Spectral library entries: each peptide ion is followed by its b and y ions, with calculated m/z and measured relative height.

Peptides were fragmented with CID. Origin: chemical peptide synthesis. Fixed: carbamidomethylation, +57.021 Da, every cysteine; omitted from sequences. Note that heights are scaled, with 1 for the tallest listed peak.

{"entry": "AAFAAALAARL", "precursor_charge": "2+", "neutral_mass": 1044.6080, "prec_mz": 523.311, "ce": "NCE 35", "mz_array": [272.184, 288.203, 290.150, 307.703, 343.221, 359.240, 361.187, 430.277, 432.224, 452.274, 457.764, 503.261, 543.361, 614.398, 616.345, 685.436, 687.382, 756.473, 758.420, 903.541, 914.521], "intensity_array": [0.01, 0.05, 0.01, 0.01, 0.01, 0.09, 0.02, 0.09, 0.04, 0.01, 1.00, 0.05, 0.05, 0.05, 0.08, 0.03, 0.09, 0.01, 0.06, 0.01, 0.08], "ann": ["y5++", "y2", "b3", "y6++", "y7++", "y3", "b4", "y4", "b5", "y9++", "b10++", "b6", "y5", "y6", "b7", "y7", "b8", "y8", "b9", "y9", "b10"]}

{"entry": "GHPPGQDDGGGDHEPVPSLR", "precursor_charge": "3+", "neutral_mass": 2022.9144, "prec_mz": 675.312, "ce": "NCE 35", "mz_array": [195.088, 195.100, 286.182, 288.203, 292.140, 334.708, 345.154, 375.235, 389.193, 399.229, 402.667, 431.178, 446.215, 459.689, 467.759, 472.288, 488.199, 525.272, 553.783, 571.356, 574.273, 610.805, 614.242, 668.318, 668.409, 689.300, 725.831, 727.290, 776.824, 789.861, 797.452, 804.327, 818.372, 825.351, 861.349, 866.898, 868.867, 915.424, 918.370, 925.409, 934.510, 975.391, 983.954, 1049.537, 1090.418, 1106.559, 1163.580, 1220.602, 1335.629, 1356.520, 1450.656], "intensity_array": [0.03, 0.03, 0.01, 0.01, 0.01, 0.01, 0.01, 0.01, 0.01, 0.01, 0.01, 0.01, 0.01, 0.01, 0.02, 0.03, 0.01, 0.01, 0.01, 0.01, 0.03, 1.00, 0.02, 0.15, 0.15, 0.02, 0.01, 0.01, 0.02, 0.01, 0.02, 0.03, 0.02, 0.01, 0.02, 0.11, 0.01, 0.94, 0.01, 0.01, 0.03, 0.01, 0.01, 0.01, 0.02, 0.01, 0.01, 0.01, 0.01, 0.01, 0.01], "ann": ["b2", "b4++", "y5++", "y2", "b3", "y6++", "b7++", "y3", "b4", "y7++", "b8++", "b9++", "b5", "b10++", "y8++", "y4", "b11++", "y9++", "y10++", "y5", "b6", "y12++", "b13++", "y13++", "y6", "b7", "y14++", "b15++", "b16++", "y15++", "y7", "b8", "y16++", "b17++", "b9", "y17++", "b18++", "y18++", "b10", "b19++", "y8", "b11", "y19++", "y9", "b12", "y10", "y11", "y12", "y13", "b14", "y14"]}

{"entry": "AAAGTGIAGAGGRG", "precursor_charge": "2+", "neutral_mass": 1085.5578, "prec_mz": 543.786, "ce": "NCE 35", "mz_array": [214.119, 232.140, 271.140, 273.143, 289.162, 346.183, 358.196, 372.188, 408.720, 417.220, 429.209, 437.230, 472.749, 474.242, 506.270, 508.268, 613.330, 658.363, 670.352, 715.385, 741.389, 798.410, 816.432, 855.432, 873.454, 944.491], "intensity_array": [0.04, 0.02, 0.05, 0.01, 0.09, 0.36, 0.01, 0.14, 0.02, 0.19, 0.05, 0.11, 0.54, 1.00, 0.81, 0.05, 0.31, 0.19, 0.06, 0.59, 0.17, 0.06, 0.14, 0.03, 0.17, 0.05], "ann": ["b3", "y2", "b4", "y7++", "y3", "y4", "y9++", "b5", "y10++", "y5", "b6", "y11++", "y12++", "y6", "b13++", "y13++", "b8", "y8", "b9", "y9", "b10", "b11", "y10", "b12", "y11", "y12"]}

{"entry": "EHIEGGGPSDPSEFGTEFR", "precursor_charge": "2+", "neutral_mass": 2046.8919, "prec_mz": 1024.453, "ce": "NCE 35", "mz_array": [322.187, 380.193, 451.230, 490.209, 509.235, 535.251, 552.278, 566.257, 582.252, 609.299, 623.278, 636.281, 646.773, 680.300, 684.807, 713.318, 720.307, 741.828, 748.818, 756.367, 770.339, 777.353, 799.342, 863.863, 864.385, 885.410, 891.402, 959.932, 972.442, 979.412, 1069.495, 1076.464, 1163.496, 1184.522, 1271.554, 1292.539, 1368.607, 1425.628, 1439.607, 1482.650, 1496.629, 1539.671, 1597.677, 1668.714, 1726.719, 1781.798, 1873.787], "intensity_array": [0.02, 0.04, 0.01, 0.01, 0.04, 0.01, 0.01, 0.02, 0.01, 0.08, 0.03, 0.01, 0.01, 0.06, 0.01, 0.01, 0.01, 0.01, 0.01, 0.13, 0.04, 0.01, 0.01, 0.01, 0.03, 0.03, 0.06, 0.02, 0.02, 0.42, 1.00, 0.01, 0.01, 0.07, 0.01, 0.04, 0.15, 0.09, 0.04, 0.07, 0.01, 0.18, 0.01, 0.10, 0.02, 0.04, 0.01], "ann": ["y2", "b3", "y3", "b10++", "b4", "y9++", "y4", "b5", "b12++", "y5", "b6", "y11++", "b13++", "b7", "y12++", "y13++", "b14++", "y14++", "b15++", "y6", "y15++", "b8", "b16++", "b17++", "b9", "y7", "y17++", "y18++", "y8", "b10", "y9", "b11", "b12", "y10", "y11", "b13", "y12", "y13", "b14", "y14", "b15", "y15", "b16", "y16", "b17", "y17", "b18"]}

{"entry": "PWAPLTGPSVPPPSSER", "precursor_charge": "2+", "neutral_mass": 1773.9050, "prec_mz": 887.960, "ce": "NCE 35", "mz_array": [284.139, 304.162, 355.176, 391.194, 434.730, 452.229, 478.226, 478.246, 526.772, 555.283, 565.313, 575.278, 605.807, 666.361, 672.331, 710.875, 723.382, 746.394, 769.384, 820.435, 839.433, 868.452, 907.467, 955.484, 1006.536, 1052.537, 1103.588, 1109.559, 1200.641, 1210.606, 1297.694, 1323.690, 1384.726, 1420.743, 1471.758, 1491.780, 1600.801, 1677.859], "intensity_array": [0.05, 0.01, 0.08, 0.01, 0.01, 0.01, 0.01, 0.01, 0.01, 0.01, 0.04, 0.02, 0.01, 0.08, 0.06, 0.27, 0.08, 0.16, 1.00, 0.01, 0.01, 0.02, 0.01, 0.01, 0.36, 0.17, 0.03, 0.24, 0.01, 0.09, 0.01, 0.01, 0.01, 0.30, 0.01, 0.04, 0.01, 0.01], "ann": ["b2", "y2", "b3", "y3", "y8++", "b4", "y4", "y9++", "y10++", "y11++", "b5", "y5", "y12++", "b6", "y6", "y14++", "b7", "y15++", "y7", "b8", "y16++", "y8", "b9", "y9", "b10", "y10", "b11", "y11", "b12", "y12", "b13", "y13", "b14", "y14", "b15", "y15", "b16", "y16"]}

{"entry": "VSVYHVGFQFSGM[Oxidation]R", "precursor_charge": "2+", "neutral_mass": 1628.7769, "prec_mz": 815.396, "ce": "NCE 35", "mz_array": [286.176, 322.154, 379.176, 444.705, 445.232, 449.239, 466.208, 473.216, 509.261, 522.750, 582.795, 586.298, 591.280, 613.276, 626.311, 654.822, 672.811, 685.367, 722.346, 728.340, 741.335, 742.388, 765.862, 888.403, 889.457, 945.425, 1017.515, 1044.493, 1164.584, 1181.552, 1251.616, 1308.637, 1344.615, 1443.684, 1455.673, 1530.716], "intensity_array": [0.01, 0.01, 0.02, 0.01, 0.01, 0.01, 0.04, 0.01, 0.01, 0.01, 0.01, 0.26, 0.25, 0.08, 0.01, 0.01, 0.17, 0.50, 0.11, 0.01, 0.11, 0.10, 0.07, 0.10, 0.12, 1.00, 0.08, 0.45, 0.07, 0.21, 0.03, 0.01, 0.04, 0.01, 0.02, 0.01], "ann": ["b3", "y2", "y3", "y7++", "b8++", "b4", "y4", "y8++", "b9++", "y9++", "b10++", "b5", "y10++", "y5", "b11++", "b12++", "y11++", "b6", "y12++", "b13++", "y6", "b7", "y13++", "y7", "b8", "y8", "b9", "y9", "b10", "y10", "b11", "b12", "y11", "y12", "b13", "y13"]}